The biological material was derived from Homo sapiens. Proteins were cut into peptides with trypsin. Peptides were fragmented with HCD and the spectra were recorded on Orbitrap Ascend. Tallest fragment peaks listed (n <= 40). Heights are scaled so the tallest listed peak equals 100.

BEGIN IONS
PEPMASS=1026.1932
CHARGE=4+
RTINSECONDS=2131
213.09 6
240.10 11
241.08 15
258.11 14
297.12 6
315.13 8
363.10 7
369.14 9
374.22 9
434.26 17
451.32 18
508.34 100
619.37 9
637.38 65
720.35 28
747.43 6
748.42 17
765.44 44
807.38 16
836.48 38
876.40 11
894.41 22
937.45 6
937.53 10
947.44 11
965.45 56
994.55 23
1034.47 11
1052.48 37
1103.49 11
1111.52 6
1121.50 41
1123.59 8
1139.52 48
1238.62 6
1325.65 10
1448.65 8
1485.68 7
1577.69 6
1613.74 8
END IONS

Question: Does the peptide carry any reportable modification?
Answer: Yes, modified as follows: a TMTpro tag on the N-terminus, phosphorylation on T12, carbamidomethylation on C24 and a TMTpro tag on K34.

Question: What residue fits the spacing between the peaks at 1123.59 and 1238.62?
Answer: Difference 115.03, in line with aspartate (D) (residue mass 115.03).

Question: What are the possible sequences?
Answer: (tmtpro)-EGGGDSSASSPT(ph)EEEQEQGEIGAC(cam)SDEGTAQEGK(tmtpro) - 0.85; or (tmtpro)-EGGGDSSASS(ph)PTEEEQEQGEIGAC(cam)SDEGTAQEGK(tmtpro) - 0.15

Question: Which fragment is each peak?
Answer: 451.32 y1+, 508.34 y2+, 637.38 y3+, 765.44 y4+, 836.48 y5+, 937.53 y6+, 994.55 y7+, 1123.59 y8+, 1238.62 y9+, 1325.65 y10+, 1485.68 y11+, 1613.74 y13+, 434.26 b1+, 720.35 b5+, 807.38 b6+, 894.41 b7+, 965.45 b8+, 1052.48 b9+, 1139.52 b10+, 619.37 y3-H2O+, 747.43 y4-H2O+, 748.42 y4-NH3+, 374.22 y4-H2O++, 876.40 b7-H2O+, 947.44 b8-H2O+, 1034.47 b9-H2O+, 1121.50 b10-H2O+, 1448.65 b13-H3PO4+, 1577.69 b14-H3PO4+, 937.45 a8+, 1111.52 a10+, 240.10 int(EQ-H2O), 258.11 int(EQ), 297.12 int(EQG-H2O), 315.13 int(EQG), 363.10 int(C(cam)SD)

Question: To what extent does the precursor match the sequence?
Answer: We calculate m/z 1026.1925, so the error is +0.6 ppm.

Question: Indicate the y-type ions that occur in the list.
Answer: y1, y2, y3, y4, y5, y6, y7, y8, y9, y10, y11 and y13.